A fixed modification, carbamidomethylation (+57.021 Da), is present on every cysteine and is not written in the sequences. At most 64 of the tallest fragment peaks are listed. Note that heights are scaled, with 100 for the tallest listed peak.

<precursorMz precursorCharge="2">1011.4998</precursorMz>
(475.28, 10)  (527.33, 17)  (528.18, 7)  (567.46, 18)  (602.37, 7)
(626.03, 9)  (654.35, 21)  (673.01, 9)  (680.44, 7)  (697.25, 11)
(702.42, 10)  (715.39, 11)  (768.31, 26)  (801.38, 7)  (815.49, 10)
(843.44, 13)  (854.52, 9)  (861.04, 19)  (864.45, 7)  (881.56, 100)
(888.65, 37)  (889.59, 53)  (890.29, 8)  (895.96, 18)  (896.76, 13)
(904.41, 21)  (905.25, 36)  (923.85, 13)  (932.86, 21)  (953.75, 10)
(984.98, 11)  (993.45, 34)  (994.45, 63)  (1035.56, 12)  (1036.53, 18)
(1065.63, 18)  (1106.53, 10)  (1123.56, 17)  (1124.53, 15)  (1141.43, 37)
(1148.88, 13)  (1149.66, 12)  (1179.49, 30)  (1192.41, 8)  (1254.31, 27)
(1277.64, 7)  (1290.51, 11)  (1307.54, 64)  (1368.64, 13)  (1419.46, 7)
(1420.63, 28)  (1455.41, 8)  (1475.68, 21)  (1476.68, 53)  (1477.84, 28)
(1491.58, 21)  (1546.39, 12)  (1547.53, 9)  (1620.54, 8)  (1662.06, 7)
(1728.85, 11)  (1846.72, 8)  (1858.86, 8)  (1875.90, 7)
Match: ASEDQAIQNAILNSSWFK
Confidence: 99%
Modifications: none | Chemical formula: C89H136N24O30 | Calculated mass: 2020.9854 Da | Matched intensity: 47% | Observed mass: 2020.985 Da
Peak identities: 602.37: b6; 654.35: y5 or y11++; 697.25: b7-H2O; 715.39: b7; 768.31: y6; 801.38: y14-H2O++; 843.44: b8; 864.45: y7-NH3; 881.56: y7; 994.45: y8; 1065.63: y9; 1123.56: b11-H2O; 1141.43: b11; 1179.49: y10; 1254.31: b12; 1290.51: y11-NH3; 1307.54: y11; 1368.64: b13; 1420.63: y12; 1455.41: b14; 1491.58: y13; 1728.85: b16; 1846.72: y16-NH3; 1858.86: b17-NH3; 1875.90: b17

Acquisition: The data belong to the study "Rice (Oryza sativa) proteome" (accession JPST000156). Organism: Oryza sativa. Recorded for this sample: material: undifferentiated cultured cells; extract: tryptic digest. Protease used: trypsin. MS instrument: LTQ Orbitrap. MS2 resolution: low (0.5 m/z tolerance).